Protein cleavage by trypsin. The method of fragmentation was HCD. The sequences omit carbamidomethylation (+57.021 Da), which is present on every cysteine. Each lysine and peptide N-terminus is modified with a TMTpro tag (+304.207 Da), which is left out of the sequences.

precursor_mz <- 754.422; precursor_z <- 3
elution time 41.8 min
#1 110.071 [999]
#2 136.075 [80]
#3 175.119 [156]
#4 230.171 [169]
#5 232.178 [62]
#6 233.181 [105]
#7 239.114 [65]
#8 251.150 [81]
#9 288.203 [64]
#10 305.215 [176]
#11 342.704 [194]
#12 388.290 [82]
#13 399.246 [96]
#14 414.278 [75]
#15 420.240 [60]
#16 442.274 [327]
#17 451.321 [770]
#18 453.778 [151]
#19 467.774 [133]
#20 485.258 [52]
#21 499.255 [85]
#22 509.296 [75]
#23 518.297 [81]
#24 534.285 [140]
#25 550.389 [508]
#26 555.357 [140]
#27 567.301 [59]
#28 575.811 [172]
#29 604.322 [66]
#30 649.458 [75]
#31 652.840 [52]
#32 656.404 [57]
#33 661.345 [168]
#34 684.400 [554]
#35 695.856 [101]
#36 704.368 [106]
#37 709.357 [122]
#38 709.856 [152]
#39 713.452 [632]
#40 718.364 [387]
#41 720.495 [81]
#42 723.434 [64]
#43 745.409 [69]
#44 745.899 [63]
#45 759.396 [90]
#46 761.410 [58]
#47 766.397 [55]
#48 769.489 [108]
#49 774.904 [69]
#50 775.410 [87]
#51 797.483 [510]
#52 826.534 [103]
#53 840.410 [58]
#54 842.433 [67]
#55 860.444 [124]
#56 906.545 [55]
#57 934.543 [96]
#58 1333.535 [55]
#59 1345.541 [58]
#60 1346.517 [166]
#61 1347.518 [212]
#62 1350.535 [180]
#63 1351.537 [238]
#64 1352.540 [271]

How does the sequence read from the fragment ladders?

The 3+ precursor ion, m/z 754.422, has neutral mass 2260.244 Da.

In the y series, reading runs from the C-terminus and begins at water plus a proton (19.018):
y1 451.321: +432.303 = K(+304.21)
y2 550.389: +99.068 = V
y3 713.452: +163.063 = Y
y4 826.534: +113.082 = L/I
Last y -> MH+ (whole peptide): 1434.72 = a gap of unknown composition

Start at 1.007 (a proton) and follow the b series from the N-terminus:
b1 442.274: +441.267 = H with the terminal +304.21
b2 555.357: +113.083 = L/I
b3 684.400: +129.043 = E
b4 797.483: +113.083 = L/I
b5 934.543: +137.060 = H

From b 934.543, y 826.534 and the neutral mass: 501.18 = a gap of unknown composition

Together the steps give HLELH[501.18]LYVK, with each open stretch written as its mass. Leu and Ile weigh the same, so both are written L.

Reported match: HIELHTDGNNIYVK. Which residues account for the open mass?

501.18 Da is TDGNN, whose residues add up to 501.182.
The whole peptide comes to 2260.246 Da, against 2260.244 measured.

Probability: 0.99
Identified fragments: 110.071 H immonium; 136.075 Y immonium; 239.114 int. HT; 251.150 int. LH; 305.215 tag ion; 342.704 b3++; 399.246 b4++; 414.278 a1; 442.274 b1; 451.321 y1; 467.774 b5++; 509.296 b6-H2O++; 518.297 b6++; 550.389 y2; 555.357 b2; 575.811 b7++; 604.322 b8++; 656.404 a3; 661.345 b9++; 684.400 b3; 709.357 b10-H2O++; 709.856 b10-NH3++; 713.452 y3; 718.364 b10++; 766.397 b11-NH3++; 769.489 a4; 774.904 b11++; 775.410 b11++ 13C; 797.483 b4; 826.534 y4; 906.545 a5; 934.543 b5